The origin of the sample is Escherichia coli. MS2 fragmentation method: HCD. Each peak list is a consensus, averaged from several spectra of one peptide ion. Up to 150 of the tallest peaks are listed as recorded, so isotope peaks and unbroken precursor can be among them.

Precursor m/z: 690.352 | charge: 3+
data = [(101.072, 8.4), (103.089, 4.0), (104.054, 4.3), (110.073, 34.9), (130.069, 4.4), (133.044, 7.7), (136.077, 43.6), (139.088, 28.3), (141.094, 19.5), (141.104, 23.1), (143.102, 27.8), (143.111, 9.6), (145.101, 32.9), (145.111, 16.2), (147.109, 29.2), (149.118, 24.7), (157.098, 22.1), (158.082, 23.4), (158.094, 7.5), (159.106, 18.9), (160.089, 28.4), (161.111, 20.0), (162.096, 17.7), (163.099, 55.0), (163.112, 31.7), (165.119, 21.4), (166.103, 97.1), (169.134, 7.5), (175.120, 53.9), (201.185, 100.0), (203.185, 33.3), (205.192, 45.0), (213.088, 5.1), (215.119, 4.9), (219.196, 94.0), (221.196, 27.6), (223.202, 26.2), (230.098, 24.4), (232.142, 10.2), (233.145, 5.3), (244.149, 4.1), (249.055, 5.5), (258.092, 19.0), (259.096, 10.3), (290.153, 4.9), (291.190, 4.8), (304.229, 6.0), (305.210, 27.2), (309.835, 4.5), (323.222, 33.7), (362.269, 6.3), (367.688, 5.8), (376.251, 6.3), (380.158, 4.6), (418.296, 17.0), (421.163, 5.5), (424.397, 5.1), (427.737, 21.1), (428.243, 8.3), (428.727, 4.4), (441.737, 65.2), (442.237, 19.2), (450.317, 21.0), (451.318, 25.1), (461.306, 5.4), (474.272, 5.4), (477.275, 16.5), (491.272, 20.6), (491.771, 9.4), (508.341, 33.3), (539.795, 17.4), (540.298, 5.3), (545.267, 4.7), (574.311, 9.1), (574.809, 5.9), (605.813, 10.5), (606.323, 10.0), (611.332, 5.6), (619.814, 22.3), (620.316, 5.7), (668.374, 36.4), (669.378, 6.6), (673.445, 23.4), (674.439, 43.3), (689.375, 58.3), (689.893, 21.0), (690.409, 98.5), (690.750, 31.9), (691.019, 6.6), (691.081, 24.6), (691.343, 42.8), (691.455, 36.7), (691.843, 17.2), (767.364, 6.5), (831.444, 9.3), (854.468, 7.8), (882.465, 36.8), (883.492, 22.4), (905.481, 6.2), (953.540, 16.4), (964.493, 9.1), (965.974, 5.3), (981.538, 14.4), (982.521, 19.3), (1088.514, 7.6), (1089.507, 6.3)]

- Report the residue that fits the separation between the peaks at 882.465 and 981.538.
  The gap amounts to 99.073; the matching residue is valine (V) at residue mass 99.068.

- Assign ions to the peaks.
  133.044 -> imm(C(cam)) | 136.077 -> imm(Y) | 305.210 -> whole tag | 441.737 -> b4²⁺ | 442.237 -> b4²⁺ M+1 | 451.318 -> y1 | 491.272 -> b5²⁺ | 491.771 -> b5²⁺ M+1 | 508.341 -> y2 | 539.795 -> b6²⁺ | 540.298 -> b6²⁺ M+1 | 619.814 -> b7²⁺ | 620.316 -> b7²⁺ M+1 | 668.374 -> y3 | 669.378 -> y3 M+1 | 831.444 -> y4 | 854.468 -> a4 | 882.465 -> b4 | 953.540 -> a5 | 981.538 -> b5 | 1088.514 -> y6 | 1089.507 -> y6 M+1

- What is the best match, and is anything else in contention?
  (+304.21)-YREEVPC(+57.02)YC(+57.02)GK(+304.21)
Est. probability: 99%

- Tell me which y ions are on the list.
  y1, y2, y3, y4 and y6.